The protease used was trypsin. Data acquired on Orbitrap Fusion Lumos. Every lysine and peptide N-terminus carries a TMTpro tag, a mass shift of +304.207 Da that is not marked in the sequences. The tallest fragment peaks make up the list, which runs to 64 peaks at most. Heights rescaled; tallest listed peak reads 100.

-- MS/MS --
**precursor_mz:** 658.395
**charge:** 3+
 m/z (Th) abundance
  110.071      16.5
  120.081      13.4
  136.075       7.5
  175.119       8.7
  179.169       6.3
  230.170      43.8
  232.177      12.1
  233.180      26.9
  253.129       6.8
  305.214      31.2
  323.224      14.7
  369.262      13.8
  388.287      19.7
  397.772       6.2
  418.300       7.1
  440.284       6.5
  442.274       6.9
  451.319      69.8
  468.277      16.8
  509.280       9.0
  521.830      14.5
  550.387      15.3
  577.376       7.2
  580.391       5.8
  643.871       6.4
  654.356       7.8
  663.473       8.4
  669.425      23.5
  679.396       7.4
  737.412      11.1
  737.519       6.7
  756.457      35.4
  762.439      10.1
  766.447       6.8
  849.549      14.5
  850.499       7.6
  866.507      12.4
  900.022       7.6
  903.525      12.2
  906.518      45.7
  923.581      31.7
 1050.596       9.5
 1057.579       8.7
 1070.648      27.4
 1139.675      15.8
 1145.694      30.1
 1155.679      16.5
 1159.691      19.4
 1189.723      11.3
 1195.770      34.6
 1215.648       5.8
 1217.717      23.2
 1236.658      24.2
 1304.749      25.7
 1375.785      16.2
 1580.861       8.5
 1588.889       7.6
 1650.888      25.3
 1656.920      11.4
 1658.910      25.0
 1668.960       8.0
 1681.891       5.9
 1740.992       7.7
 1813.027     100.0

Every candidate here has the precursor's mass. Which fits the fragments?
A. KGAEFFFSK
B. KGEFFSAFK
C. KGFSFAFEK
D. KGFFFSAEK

It is B, KGEFFSAFK. Compare the matched b and y ions: 5 for A, 14 for B, 5 for C and 5 for D.

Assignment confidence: 99%
Peak annotations: 451.319 y1 +K; 669.425 y3 +AF; 756.457 y4 +S; 903.525 y5 +F; 1050.596 y6 +F; 1236.658 y8 +GE; 737.519 b1 +K; 369.262 b1²⁺; 397.772 b2²⁺ +G; 923.581 b3 +E; 1070.648 b4 +F; 1217.717 b5 +F; 1304.749 b6 +S; 1375.785 b7 +A; 643.871 b6-H2O²⁺; 679.396 b7-H2O²⁺; 1189.723 a5; 120.081 Imm-F; 305.214 whole tag